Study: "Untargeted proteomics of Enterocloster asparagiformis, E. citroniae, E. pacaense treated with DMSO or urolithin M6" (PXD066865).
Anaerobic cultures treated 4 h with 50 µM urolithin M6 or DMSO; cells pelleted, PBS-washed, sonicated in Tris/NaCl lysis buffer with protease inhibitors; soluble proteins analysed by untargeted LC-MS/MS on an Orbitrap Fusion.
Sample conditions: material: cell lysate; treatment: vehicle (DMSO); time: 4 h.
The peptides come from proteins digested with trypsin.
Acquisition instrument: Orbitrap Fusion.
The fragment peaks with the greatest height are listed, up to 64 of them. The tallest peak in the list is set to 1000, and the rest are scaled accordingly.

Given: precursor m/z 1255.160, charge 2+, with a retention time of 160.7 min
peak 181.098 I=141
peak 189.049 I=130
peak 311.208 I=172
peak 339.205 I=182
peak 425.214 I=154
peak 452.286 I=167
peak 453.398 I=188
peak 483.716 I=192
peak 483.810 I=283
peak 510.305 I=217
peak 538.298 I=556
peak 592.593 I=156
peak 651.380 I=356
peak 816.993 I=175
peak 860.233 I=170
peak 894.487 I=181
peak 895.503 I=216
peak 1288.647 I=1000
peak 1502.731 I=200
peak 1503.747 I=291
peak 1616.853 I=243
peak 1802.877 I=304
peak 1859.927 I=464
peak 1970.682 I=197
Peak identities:
1288.647	y11
1502.731	y13 +DV
425.214	b6
538.298	b7 +I
651.380	b8 +I
894.487	b10 +GW
510.305	a7
452.286	int(PAGII)
1503.747	y13 M+1
Match: AGAPAGIIGWIDVPSLELTNEVMR
Match confidence: probable
Formula: C112H181N29O34S
Cleavages seen: 6 of 23
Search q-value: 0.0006
Measured neutral mass: 2508.305 Da
Residues whose order the peaks leave open: A1-G6, G9-W10, D12-V13, P14-R24